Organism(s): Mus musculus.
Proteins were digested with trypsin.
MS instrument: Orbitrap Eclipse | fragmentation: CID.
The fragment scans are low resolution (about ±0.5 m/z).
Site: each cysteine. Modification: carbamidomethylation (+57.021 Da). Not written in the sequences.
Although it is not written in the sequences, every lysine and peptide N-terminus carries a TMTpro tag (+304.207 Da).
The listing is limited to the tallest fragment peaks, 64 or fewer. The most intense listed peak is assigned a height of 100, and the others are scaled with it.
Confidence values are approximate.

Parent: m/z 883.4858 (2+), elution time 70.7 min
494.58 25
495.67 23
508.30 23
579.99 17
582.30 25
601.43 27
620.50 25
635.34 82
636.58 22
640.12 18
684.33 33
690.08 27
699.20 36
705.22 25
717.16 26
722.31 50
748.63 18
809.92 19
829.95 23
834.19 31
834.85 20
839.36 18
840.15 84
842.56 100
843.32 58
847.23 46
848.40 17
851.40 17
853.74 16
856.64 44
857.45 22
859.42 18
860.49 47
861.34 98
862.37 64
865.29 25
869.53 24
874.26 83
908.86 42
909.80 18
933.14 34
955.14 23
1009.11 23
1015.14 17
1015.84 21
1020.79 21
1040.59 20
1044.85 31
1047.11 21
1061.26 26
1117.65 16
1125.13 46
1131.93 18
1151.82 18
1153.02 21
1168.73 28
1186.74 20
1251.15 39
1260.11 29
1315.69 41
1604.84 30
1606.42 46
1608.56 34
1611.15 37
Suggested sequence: STSFMSVSPSK
Chance of being right: 90%
Not ruled out: none in contention
Chemical formula: C65[13C]14H130N14[15N]4O24S; Calculated mass: 1764.9577 Da; Precursor error: -0.4 ppm; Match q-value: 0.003
Matched peaks:
494.58 25 none
495.67 23 none
508.30 23 none
579.99 17 none
582.30 25 none
601.43 27 none
620.50 25 none
635.34 82 y3
636.58 22 none
640.12 18 none
684.33 33 none
690.08 27 none
699.20 36 none
705.22 25 none
717.16 26 none
722.31 50 y4
748.63 18 none
809.92 19 none
829.95 23 none
834.19 31 none
834.85 20 none
839.36 18 none
840.15 84 none
842.56 100 none
843.32 58 none
847.23 46 none
848.40 17 none
851.40 17 none
853.74 16 none
856.64 44 none
857.45 22 none
859.42 18 none
860.49 47 none
861.34 98 none
862.37 64 none
865.29 25 none
869.53 24 none
874.26 83 parent-H2O(2+)
908.86 42 y6
909.80 18 y6 M+1
933.14 34 none
955.14 23 none
1009.11 23 none
1015.14 17 none
1015.84 21 none
1020.79 21 none
1040.59 20 none
1044.85 31 none
1047.11 21 none
1061.26 26 none
1117.65 16 none
1125.13 46 none
1131.93 18 none
1151.82 18 none
1153.02 21 none
1168.73 28 y8-H2O
1186.74 20 y8
1251.15 39 none
1260.11 29 none
1315.69 41 b10
1604.84 30 none
1606.42 46 none
1608.56 34 none
1611.15 37 none